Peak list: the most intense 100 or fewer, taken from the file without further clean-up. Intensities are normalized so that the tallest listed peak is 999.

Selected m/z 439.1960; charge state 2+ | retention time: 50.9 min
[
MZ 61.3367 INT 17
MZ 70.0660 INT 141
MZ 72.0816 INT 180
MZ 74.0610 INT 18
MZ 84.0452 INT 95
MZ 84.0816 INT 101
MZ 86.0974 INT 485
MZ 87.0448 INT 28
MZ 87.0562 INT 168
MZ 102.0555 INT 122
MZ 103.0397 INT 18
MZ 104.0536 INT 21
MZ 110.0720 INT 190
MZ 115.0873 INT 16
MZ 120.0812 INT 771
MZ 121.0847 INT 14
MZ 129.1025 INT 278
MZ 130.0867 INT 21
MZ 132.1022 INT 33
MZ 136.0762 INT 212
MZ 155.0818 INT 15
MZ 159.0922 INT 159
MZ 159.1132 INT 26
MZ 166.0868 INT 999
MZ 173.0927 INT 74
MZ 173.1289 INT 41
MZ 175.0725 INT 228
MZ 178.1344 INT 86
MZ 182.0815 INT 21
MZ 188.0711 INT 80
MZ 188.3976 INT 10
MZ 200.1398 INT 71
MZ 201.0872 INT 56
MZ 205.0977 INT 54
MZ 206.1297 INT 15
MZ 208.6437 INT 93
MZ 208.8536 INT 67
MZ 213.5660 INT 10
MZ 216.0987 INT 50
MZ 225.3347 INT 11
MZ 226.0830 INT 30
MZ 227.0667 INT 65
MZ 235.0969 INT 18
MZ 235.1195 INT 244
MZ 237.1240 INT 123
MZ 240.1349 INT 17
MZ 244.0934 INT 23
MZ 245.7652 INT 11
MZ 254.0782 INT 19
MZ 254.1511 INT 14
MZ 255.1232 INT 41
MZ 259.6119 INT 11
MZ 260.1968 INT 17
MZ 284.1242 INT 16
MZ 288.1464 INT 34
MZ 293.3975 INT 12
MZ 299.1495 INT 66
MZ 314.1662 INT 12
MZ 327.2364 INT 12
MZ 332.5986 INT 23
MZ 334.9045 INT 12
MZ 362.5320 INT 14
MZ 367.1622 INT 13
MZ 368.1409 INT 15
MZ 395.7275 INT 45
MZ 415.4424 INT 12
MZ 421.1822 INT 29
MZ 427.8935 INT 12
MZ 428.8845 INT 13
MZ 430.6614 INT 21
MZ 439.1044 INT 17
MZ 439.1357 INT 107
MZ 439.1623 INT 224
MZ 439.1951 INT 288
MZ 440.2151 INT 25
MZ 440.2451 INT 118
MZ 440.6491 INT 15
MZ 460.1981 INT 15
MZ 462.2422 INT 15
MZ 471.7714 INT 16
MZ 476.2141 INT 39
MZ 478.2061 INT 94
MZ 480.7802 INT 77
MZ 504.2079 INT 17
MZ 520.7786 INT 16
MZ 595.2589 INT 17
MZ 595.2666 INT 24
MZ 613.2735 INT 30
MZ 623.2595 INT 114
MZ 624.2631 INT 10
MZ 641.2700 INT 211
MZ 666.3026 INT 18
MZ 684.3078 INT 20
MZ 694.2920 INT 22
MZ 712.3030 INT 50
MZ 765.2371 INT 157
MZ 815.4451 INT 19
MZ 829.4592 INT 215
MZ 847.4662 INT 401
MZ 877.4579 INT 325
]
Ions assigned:
| m/z | ion |
|---|---|
| 166.0868 | y1 +F |
| 237.1240 | y2 +A |
| 235.1195 | b2 +HP |
| 421.1822 | b4 +AD |
| 478.2061 | b5 +G |
| 641.2700 | b6 +Y |
| 712.3030 | b7 +A |
| 288.1464 | b3-H2O |
| 460.1981 | b5-H2O |
| 623.2595 | b6-H2O |
| 694.2920 | b7-H2O |
| 613.2735 | a6 |
| 684.3078 | a7 |
| 439.1951 | prec++ |
| 244.0934 | ADG internal |
| 284.1242 | PAD internal |
| 504.2079 | PADGY internal |
| 70.0660 | immonium P |
| 110.0720 | immonium H |
| 120.0812 | immonium F |
| 136.0762 | immonium Y |
| 121.0847 | immonium F isotope |
| 624.2631 | b6-H2O isotope |
Candidate peptides:
* HPADGYAF [good, 95%]
Modified residues: none | Chemical formula: C41H52N10O12 | Precursor mass error: +0.9 ppm | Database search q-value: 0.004 | Protein: Epidermal growth factor receptor kinase substrate 8 (EPS8, Q12929) | Location: 486-493 | Species: Homo sapiens | Precursor neutral mass: 876.377 Da | Stretches of unproven order: H1-P2, A3-D4

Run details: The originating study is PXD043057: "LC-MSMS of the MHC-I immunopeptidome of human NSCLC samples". Source species: Homo sapiens. The spectra come from peptides that were not subjected to protease digestion. Instrument for these spectra: orbitrap.